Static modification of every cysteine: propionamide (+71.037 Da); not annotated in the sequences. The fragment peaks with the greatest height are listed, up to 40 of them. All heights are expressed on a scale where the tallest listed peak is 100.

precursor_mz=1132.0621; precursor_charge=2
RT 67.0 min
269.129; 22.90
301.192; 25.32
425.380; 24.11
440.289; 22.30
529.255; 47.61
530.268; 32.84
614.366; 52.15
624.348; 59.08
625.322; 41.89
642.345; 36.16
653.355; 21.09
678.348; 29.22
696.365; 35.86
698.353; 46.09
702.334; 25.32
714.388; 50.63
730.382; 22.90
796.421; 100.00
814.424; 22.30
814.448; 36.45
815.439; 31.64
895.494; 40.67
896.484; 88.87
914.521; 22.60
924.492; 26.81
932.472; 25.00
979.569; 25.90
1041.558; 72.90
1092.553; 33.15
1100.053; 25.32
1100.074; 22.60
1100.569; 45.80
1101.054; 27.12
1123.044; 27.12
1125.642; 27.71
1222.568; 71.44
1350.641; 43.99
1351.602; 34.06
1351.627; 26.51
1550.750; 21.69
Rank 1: ATNIELATVQPGQNFHM[Oxidation]FTK (prob. 0.75) / ATNIELATVQP[Oxidation]GQNFHMFTK (prob. 0.15)
Protein match: Proteasome subunit alpha type-5 (PSMA5, P28066)
Position in protein: 212-231
Protein's organism: Homo sapiens
Observed mass: 2262.110 Da
What each peak is under the best match:
y10	1222.568
y11	1350.641
y13	1550.750
y16++	932.472
b5	529.255
b6	642.345
b8	814.424
b10	1041.558
b3-H2O	269.129
b6-NH3	625.322
b7-NH3	696.365
b8-H2O	796.421
b9-H2O	895.494
b9-NH3	896.484
prec-H2O++	1123.044

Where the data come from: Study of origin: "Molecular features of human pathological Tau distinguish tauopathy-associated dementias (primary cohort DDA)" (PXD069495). The biological material was derived from Homo sapiens. Sample details: material: cerebral cortex; clinical group: chronic traumatic encephalopathy; extract: sarkosyl-insoluble fraction. The digest was prepared with trypsin. Spectrometer: timsTOF Pro.